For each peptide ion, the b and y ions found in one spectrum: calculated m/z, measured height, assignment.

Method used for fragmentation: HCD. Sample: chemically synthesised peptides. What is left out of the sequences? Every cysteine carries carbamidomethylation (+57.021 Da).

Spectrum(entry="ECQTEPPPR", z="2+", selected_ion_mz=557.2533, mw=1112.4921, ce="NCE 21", peaks=[
    (175.1190,11,"y1"),
    (272.1717,14,"y2"),
    (290.0805,59,"b2"),
    (369.2245,65,"y3"),
    (412.7167,45,"y7^2+"),
    (418.1391,33,"b3"),
    (466.2773,999,"y4"),
    (492.7320,14,"y8^2+"),
    (519.1868,35,"b4"),
    (595.3198,104,"y5"),
    (648.2294,161,"b5"),
    (696.3675,133,"y6"),
    (745.2821,13,"b6"),
    (824.4261,104,"y7")
])

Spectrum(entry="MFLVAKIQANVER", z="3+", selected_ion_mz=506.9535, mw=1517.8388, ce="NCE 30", peaks=[
    (175.1190,251,"y1"),
    (279.1162,466,"b2"),
    (304.1616,60,"y2"),
    (392.2002,115,"b3"),
    (479.2774,465,"y8^2+"),
    (514.7960,668,"y9^2+"),
    (517.2729,81,"y4"),
    (564.3302,513,"y10^2+"),
    (588.3100,184,"y5"),
    (620.8723,999,"y11^2+"),
    (694.4064,393,"y12^2+"),
    (716.3686,556,"y6"),
    (829.4526,539,"y7"),
    (957.5476,152,"y8"),
    (1028.5847,231,"y9"),
    (1127.6531,53,"y10")
])

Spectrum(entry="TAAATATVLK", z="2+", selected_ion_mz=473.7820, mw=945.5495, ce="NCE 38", peaks=[
    (147.1128,139,"y1"),
    (173.0921,999,"b2"),
    (244.1292,284,"b3"),
    (260.1969,244,"y2"),
    (315.1663,57,"b4"),
    (316.7025,4,"y6^2+"),
    (359.2653,131,"y3"),
    (416.2140,80,"b5"),
    (423.2582,6,"y9^2+"),
    (460.3130,150,"y4"),
    (531.3501,113,"y5"),
    (632.3978,205,"y6"),
    (703.4349,177,"y7"),
    (774.4720,233,"y8"),
    (845.5091,32,"y9")
])

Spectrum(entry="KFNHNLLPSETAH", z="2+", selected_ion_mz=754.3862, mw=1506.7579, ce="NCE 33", peaks=[
    (156.0768,999,"y1"),
    (227.1139,212,"y2"),
    (276.1707,10,"b2"),
    (328.1616,111,"y3"),
    (377.7034,8,"b6^2+"),
    (390.2136,28,"b3"),
    (434.2454,16,"b7^2+"),
    (457.2041,28,"y4"),
    (482.7718,9,"b8^2+"),
    (527.2725,64,"b4"),
    (544.2361,32,"y5"),
    (559.7831,14,"y10^2+"),
    (590.8091,10,"b10^2+"),
    (616.8046,14,"y11^2+"),
    (641.2889,324,"y6"),
    (676.8515,7,"b12^2+"),
    (690.3387,12,"y12^2+"),
    (754.3995,251,"b6"),
    (867.4835,182,"b7"),
    (981.5000,36,"y9"),
    (1051.5684,8,"b9"),
    (1118.5588,14,"y10"),
    (1180.6110,10,"b10"),
    (1232.6018,6,"y11"),
    (1281.6586,9,"b11"),
    (1352.6957,21,"b12")
])

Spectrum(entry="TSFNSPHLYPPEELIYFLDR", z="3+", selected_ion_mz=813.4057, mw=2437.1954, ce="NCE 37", peaks=[
    (175.1190,534,"y1"),
    (189.0870,122,"b2"),
    (290.1459,81,"y2"),
    (336.1554,11,"b3"),
    (357.1845,19,"y5^2+"),
    (403.2299,138,"y3"),
    (442.7167,21,"b8^2+"),
    (524.2484,33,"b9^2+"),
    (537.2303,30,"b5"),
    (550.2984,419,"y4"),
    (572.7747,28,"b10^2+"),
    (621.3011,8,"b11^2+"),
    (634.2831,18,"b6"),
    (647.8375,27,"y10^2+"),
    (685.8224,10,"b12^2+"),
    (696.3639,229,"y11^2+"),
    (713.3617,999,"y5"),
    (750.3437,15,"b13^2+"),
    (771.3420,159,"b7"),
    (826.4457,474,"y6"),
    (884.4261,202,"b8"),
    (939.5298,226,"y7"),
    (1047.4894,368,"b9"),
    (1068.5724,176,"y8"),
    (1144.5422,25,"b10"),
    (1197.6150,120,"y9"),
    (1294.6677,215,"y10"),
    (1370.6376,22,"b12"),
    (1391.7206,221,"y11"),
    (1499.6802,43,"b13"),
    (1554.7838,53,"y12"),
    (1612.7642,8,"b14"),
    (1667.8679,22,"y13")
])

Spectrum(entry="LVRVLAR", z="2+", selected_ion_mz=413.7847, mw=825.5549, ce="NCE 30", peaks=[
    (175.1190,999,"y1"),
    (213.1598,251,"b2"),
    (234.6683,8,"b4^2+"),
    (246.1561,116,"y2"),
    (307.7085,165,"y5^2+"),
    (326.7289,8,"b6^2+"),
    (357.2427,166,"y6^2+"),
    (359.2401,236,"y3"),
    (369.2609,249,"b3"),
    (458.3085,607,"y4"),
    (468.3293,115,"b4"),
    (581.4133,327,"b5"),
    (614.4097,31,"y5"),
    (652.4504,514,"b6"),
    (713.4781,8,"y6")
])